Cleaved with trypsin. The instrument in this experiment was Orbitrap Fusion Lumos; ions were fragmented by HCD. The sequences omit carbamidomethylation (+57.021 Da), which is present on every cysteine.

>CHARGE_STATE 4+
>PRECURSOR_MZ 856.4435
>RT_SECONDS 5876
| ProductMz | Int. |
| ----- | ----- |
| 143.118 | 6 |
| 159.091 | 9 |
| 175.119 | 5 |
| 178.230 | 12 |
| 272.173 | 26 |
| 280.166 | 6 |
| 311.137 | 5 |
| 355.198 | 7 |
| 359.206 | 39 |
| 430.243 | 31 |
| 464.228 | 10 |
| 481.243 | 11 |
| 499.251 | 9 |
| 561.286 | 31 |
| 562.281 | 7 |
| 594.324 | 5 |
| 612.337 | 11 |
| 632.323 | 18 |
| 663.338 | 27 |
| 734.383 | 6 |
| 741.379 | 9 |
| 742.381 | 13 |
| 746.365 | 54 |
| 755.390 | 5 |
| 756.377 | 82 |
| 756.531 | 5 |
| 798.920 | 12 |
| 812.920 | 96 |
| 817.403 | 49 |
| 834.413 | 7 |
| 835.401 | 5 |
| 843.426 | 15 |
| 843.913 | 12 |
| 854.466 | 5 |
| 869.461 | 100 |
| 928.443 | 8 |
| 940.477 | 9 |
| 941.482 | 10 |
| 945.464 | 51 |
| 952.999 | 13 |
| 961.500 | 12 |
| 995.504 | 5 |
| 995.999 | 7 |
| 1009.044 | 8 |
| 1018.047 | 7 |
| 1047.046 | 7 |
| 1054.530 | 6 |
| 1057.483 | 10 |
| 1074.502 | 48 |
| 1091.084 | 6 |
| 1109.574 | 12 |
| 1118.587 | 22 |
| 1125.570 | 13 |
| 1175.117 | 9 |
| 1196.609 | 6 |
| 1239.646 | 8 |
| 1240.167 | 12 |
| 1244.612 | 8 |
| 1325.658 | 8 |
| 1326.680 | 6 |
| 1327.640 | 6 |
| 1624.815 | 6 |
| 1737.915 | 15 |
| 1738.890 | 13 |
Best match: APTHERFPFIEWIIPSLGSGLEQANAMASPR
Confidence in the match: confident
Modified residues: none | Mass error: +6.1 ppm | Matched intensity: 81% | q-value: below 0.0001 | Precursor neutral mass: 3421.745 Da | Stretches of unproven order: A1-I10, G18-S19
Annotated peaks: y1 +R (175.12); y2 +P (272.17); y3 +S (359.21); y4 +A (430.24); y5 +M (561.29); y6 +A (632.32); y7 +N (746.37); y8 +A (817.40); y9 +Q (945.46); y10 +E (1074.50); y12 +GL (1244.61); y17++ (843.43); b10 (1196.61); b11 +E (1325.66); b11++ (663.34); b12++ +W (756.38); b13 +I (1624.82); b13++ (812.92); b14 +I (1737.92); b14++ (869.46); b15+++ +P (612.34); b16++ +S (961.50); b17++ +L (1018.05); b20++ +GSG (1118.59); b21++ +L (1175.12); b22++ +E (1239.65); y9-NH3 (928.44); y9-H2O++ (464.23); y10-NH3 (1057.48); y15-H2O++ (742.38); y17-H2O++ (834.41); b16-NH3++ (953.00); b17-H2O++ (1009.04); b20-H2O++ (1109.57); int(PSLG) (355.20); int(PSLGSG) (499.25); immonium W (159.09)